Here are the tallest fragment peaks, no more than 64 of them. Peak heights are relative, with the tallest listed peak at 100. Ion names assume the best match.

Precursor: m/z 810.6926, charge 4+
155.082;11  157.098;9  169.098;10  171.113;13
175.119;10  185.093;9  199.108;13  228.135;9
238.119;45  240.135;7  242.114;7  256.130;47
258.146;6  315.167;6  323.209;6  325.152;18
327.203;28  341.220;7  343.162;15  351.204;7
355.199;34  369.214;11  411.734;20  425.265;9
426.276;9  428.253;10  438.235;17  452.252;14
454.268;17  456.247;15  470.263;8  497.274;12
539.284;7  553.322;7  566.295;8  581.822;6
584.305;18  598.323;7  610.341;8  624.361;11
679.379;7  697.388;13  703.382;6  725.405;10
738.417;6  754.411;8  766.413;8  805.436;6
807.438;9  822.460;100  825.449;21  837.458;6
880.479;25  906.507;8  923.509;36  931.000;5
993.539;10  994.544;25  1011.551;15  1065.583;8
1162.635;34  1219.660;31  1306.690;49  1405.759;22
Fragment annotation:
175.119	y1 +R
425.265	y3 +HL
553.322	y4 +Q
624.361	y5 +A
725.405	y6 +T
822.460	y7 +P
411.734	y7++
923.509	y8 +T
994.544	y9 +A
1065.583	y10 +A
1162.635	y11 +P
581.822	y11++
1219.660	y12 +G
1306.690	y13 +S
1405.759	y14 +V
703.382	y14++
880.479	y18++
931.000	y19++ +T
185.093	b2 +SP
256.130	b3 +A
343.162	b4 +S
456.247	b5 +L
584.305	b6 +Q
697.388	b7 +L
754.411	b8 +G
825.449	b9 +A
1011.551	b11 +VS
805.436	y7-NH3
238.119	b3-H2O
325.152	b4-H2O
438.235	b5-H2O
566.295	b6-H2O
679.379	b7-H2O
807.438	b9-H2O
906.507	b10-H2O
993.539	b11-H2O
157.098	a2
228.135	a3
315.167	a4
428.253	a5
155.082	int PG
169.098	int PA
171.113	int LG
199.108	int TP
240.135	int PAA
242.114	int SPG
258.146	int AVS
341.220	int LGAV
355.199	int AVSP
369.214	int PASL
454.268	int PTGVV
470.263	int PGTLT
497.274	int PASLQ
539.284	int PAATPT
Top hit: SPASLQLGAVSPGTLTPTGVVSGPAATPTAQHLR [very strong]
Modifications: none
Precursor error: +3.2 ppm
Matched intensity: 90%
Precursor neutral mass: 3238.741 Da
Termini: one end was not made by the enzyme

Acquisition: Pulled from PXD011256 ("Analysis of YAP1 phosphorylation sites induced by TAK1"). The sample material stems from Homo sapiens. Recorded for this sample: strain: HEK293T; material: cells; genotype: Flag-YAP with HA-TAK1 kinase-dead overexpression; extract: anti-Flag immunoprecipitate (YAP). Proteins were cut into peptides with trypsin. Precursors were fragmented using HCD; instrument: LTQ Orbitrap Elite.